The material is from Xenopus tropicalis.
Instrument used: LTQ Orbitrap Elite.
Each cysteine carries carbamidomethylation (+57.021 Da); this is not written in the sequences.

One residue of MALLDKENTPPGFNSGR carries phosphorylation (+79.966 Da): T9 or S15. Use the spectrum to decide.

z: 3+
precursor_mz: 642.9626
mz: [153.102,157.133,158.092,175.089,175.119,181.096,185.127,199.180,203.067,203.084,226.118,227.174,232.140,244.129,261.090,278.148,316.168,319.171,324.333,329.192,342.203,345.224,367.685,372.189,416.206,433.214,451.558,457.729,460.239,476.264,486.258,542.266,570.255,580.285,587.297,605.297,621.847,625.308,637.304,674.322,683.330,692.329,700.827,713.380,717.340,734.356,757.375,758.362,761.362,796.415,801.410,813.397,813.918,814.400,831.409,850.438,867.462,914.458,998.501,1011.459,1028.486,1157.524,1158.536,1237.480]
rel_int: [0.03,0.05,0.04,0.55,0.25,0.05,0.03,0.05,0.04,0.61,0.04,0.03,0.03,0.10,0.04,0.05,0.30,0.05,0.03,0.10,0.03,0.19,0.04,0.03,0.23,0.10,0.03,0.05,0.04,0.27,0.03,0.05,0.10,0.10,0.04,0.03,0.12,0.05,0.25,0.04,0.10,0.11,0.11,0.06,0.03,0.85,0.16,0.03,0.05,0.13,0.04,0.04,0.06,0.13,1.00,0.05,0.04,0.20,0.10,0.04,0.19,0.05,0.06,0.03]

Modified at T9: MALLDKENT[Phospho]PPGFNSGR. When tested against y8²⁺ at 416.206, y7 at 734.356 and y8 at 831.409, the placement at T9 holds and the placement at S15 does not.

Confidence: 99%
Annotated peaks:
175.119	y1 +R
232.140	y2 +G
319.171	y3 +S
433.214	y4 +N
580.285	y5 +F
637.304	y6 +G
734.356	y7 +P
367.685	y7²⁺
831.409	y8 +P
416.206	y8²⁺
203.084	b2 +MA
316.168	b3 +L
801.410	b7
158.092	y1-NH3
813.397	y8-H2O
914.458	y9-H3PO4
457.729	y9-H3PO4²⁺
1028.486	y10-H3PO4
1157.524	y11-H3PO4
700.827	y13-H3PO4²⁺
757.375	y14-H3PO4²⁺
813.918	y15-H3PO4²⁺
998.501	b9-H3PO4
625.308	b12-H3PO4²⁺
175.089	a2
157.133	int. AL-CO
185.127	int. AL
199.180	int. LL-CO
227.174	int. LL
244.129	int. DK
342.203	int. LLD
372.189	int. KEN
486.258	int. LDKE
1158.536	y11-H3PO4 isotope